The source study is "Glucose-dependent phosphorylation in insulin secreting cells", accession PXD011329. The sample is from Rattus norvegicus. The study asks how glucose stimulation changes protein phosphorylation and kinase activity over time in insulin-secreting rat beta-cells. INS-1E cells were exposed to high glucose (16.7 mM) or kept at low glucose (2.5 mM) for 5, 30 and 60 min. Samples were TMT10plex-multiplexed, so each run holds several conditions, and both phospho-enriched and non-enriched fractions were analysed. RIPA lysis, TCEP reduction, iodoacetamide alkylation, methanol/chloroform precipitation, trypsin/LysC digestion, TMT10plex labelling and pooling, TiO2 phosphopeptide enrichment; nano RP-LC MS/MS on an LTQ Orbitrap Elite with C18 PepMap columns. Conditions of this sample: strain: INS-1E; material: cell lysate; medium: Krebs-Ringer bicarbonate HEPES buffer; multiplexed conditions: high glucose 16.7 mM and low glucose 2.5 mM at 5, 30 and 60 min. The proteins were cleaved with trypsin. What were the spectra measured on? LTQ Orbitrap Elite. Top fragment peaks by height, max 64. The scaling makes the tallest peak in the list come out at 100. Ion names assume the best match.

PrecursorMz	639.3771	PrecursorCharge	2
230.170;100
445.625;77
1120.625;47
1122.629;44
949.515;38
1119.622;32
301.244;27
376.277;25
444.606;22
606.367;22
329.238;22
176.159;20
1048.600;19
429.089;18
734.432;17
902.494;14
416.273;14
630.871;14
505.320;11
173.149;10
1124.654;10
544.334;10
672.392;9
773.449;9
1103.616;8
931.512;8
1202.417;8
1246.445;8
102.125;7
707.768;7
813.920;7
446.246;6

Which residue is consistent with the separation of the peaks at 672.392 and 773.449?
gap=101.057; residue=threonine (T); residue mass=101.048

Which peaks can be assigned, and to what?
| m/z | ion |
|---|---|
| 230.17 | cleaved tag |
| 949.52 | y6 |
| 301.24 | a1 |
| 376.28 | y1 |
| 606.37 | y3 |
| 329.24 | b1 |
| 734.43 | y4 |
| 902.49 | b6 |
| 416.27 | b2 |
| 630.87 | p-NH3²⁺ |
| 505.32 | y2 |
| 544.33 | b3 |
| 672.39 | b4 |
| 773.45 | b5 |
| 931.51 | y6-H2O |

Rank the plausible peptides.
[TMT6plex]-VSQQTEK[TMT6plex], almost certain

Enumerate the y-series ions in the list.
y1, y2, y3, y4 and y6.

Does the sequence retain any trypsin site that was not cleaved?
No.

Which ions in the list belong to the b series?
b1, b2, b3, b4, b5 and b6.